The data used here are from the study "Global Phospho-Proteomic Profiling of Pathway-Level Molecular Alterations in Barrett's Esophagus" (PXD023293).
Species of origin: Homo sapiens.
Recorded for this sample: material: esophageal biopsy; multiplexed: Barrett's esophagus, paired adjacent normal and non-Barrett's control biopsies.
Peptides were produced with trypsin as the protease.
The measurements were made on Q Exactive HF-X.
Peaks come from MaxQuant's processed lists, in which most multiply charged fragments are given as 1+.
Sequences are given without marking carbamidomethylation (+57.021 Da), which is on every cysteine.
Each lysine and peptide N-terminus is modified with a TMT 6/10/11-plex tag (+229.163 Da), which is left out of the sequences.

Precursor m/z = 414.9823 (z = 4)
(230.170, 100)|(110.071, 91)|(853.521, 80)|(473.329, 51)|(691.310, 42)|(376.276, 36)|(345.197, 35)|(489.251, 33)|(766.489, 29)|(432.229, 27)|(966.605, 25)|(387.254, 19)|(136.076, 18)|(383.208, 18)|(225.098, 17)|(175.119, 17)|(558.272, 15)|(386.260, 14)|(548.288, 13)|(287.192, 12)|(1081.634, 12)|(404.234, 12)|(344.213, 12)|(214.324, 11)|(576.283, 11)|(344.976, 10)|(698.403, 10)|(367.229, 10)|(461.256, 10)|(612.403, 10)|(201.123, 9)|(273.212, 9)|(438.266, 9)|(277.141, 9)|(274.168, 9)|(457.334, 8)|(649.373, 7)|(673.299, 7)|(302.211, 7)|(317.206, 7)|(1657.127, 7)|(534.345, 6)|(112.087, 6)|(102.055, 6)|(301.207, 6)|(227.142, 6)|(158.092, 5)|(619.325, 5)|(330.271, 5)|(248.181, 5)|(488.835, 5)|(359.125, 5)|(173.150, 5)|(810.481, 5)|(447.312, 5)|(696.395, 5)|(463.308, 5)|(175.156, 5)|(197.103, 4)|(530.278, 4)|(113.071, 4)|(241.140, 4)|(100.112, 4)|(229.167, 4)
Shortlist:
1. DSGSDLSHRPK | 99%
Elemental formula: C64[13C]8H119N19[15N]2O23; Monoisotopic mass: 1655.8997 Da; Precursor mass error: +0.3 ppm; Share of listed intensity explained: 68%; Backbone bonds with an ion: 9 of 10; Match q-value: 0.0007; Protein match: Histone acetyltransferase KAT7 (KAT7, O95251); Location: 161-171; Residues whose order the peaks leave open: H8-R9
Ion assignments:
m/z 110.071: imm. H
m/z 112.087: imm. R-NH3
m/z 197.103: int. SH-CO
m/z 201.123: int. LS
m/z 225.098: int. SH
m/z 230.170: whole tag
m/z 317.206: a1
m/z 345.197: b1
m/z 376.276: y1
m/z 404.234: a2
m/z 432.229: b2
m/z 461.256: a3
m/z 473.329: y2
m/z 489.251: b3
m/z 548.288: a4
m/z 558.272: b4-H2O
m/z 576.283: b4
m/z 612.403: y3-NH3
m/z 673.299: b5-H2O
m/z 691.310: b5
m/z 766.489: y4
m/z 853.521: y5
m/z 966.605: y6
m/z 1081.634: y7